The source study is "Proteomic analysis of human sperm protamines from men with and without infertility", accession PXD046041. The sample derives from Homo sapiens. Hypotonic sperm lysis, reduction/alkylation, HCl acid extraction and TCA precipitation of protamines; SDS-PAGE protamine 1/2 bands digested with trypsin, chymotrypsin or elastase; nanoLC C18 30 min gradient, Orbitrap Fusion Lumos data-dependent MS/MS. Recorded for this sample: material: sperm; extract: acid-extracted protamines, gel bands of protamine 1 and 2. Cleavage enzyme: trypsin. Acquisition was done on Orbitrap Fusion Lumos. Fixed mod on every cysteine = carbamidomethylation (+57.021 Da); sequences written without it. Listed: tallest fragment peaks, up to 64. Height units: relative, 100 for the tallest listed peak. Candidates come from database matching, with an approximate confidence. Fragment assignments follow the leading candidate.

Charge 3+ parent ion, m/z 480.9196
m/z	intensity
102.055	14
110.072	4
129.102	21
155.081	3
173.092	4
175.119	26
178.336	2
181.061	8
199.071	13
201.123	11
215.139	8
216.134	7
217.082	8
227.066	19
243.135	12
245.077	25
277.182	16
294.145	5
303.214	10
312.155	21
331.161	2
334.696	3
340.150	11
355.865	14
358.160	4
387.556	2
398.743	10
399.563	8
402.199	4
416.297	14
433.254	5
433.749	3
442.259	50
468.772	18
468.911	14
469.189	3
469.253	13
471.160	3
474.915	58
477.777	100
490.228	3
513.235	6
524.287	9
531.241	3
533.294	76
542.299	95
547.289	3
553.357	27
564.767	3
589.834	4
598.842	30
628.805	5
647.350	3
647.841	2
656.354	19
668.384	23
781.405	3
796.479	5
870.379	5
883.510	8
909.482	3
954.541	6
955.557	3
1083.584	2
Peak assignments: 175.12 is y1; 303.21 is y2; 416.30 is y3; 553.36 is y4; 277.18 is y4++; 668.38 is y5; 334.70 is y5++; 796.48 is y6; 398.74 is y6++; 883.51 is y7; 442.26 is y7++; 954.54 is y8; 477.78 is y8++; 1083.58 is y9; 542.30 is y9++; 598.84 is y10++; 399.56 is y10+++; 656.35 is y11++; 245.08 is b2; 358.16 is b3; 513.24 is b9++; 433.25 is y7-H2O++; 433.75 is y7-NH3++; 468.77 is y8-H2O++; 533.29 is y9-H2O++; 589.83 is y10-H2O++; 647.35 is y11-H2O++; 647.84 is y11-NH3++; 227.07 is b2-H2O; 340.15 is b3-H2O; 469.19 is b4-H2O; 870.38 is b8-H2O; 102.06 is a1; 217.08 is a2; 474.92 is precursor-H2O+++; 215.14 is internal IE-CO; 216.13 is internal SK; 243.14 is internal IE; 331.16 is internal SKD; 402.20 is internal ASKD; 110.07 is H immonium
Match: EDIEASKDHLKR (prob. 99%)
Mass error: +0.1 ppm
Taxon: Homo sapiens
Residues whose order the peaks leave open: none